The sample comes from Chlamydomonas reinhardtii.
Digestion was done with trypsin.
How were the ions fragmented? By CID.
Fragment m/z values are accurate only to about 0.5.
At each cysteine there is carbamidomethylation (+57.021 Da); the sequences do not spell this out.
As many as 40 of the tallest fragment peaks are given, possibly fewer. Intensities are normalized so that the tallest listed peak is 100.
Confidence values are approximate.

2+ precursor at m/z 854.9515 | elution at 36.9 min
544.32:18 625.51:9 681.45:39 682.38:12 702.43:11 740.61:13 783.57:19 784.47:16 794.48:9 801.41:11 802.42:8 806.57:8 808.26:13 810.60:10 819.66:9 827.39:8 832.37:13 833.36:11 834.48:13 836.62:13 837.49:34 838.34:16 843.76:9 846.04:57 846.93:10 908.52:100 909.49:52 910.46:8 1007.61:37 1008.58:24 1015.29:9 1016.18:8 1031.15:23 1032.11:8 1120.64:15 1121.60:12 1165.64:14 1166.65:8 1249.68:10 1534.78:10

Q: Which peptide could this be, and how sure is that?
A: AASTEELVGGLHQQLR [confident, 99%]

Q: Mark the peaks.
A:
908.52 → y8+
846.04 → prec-H2O++
909.49 → y8+ 13C
681.45 → y5+
1007.61 → y9+
1008.58 → y9+ 13C
544.32 → y4+
1120.64 → y10+
1165.64 → b12+
740.61 → y13++
834.48 → y7-NH3+
1121.60 → y10+ 13C
682.38 → y5+ 13C
702.43 → b7+
801.41 → b8+
1534.78 → b15+
1249.68 → y11+
810.60 → y15-H2O++
794.48 → y6+
625.51 → y11++
819.66 → y15++
1166.65 → b12+ 13C

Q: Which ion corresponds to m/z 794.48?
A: Peak at m/z 794.48, assigned y6+: the last 6 residues (LHQQLR), charge 1+.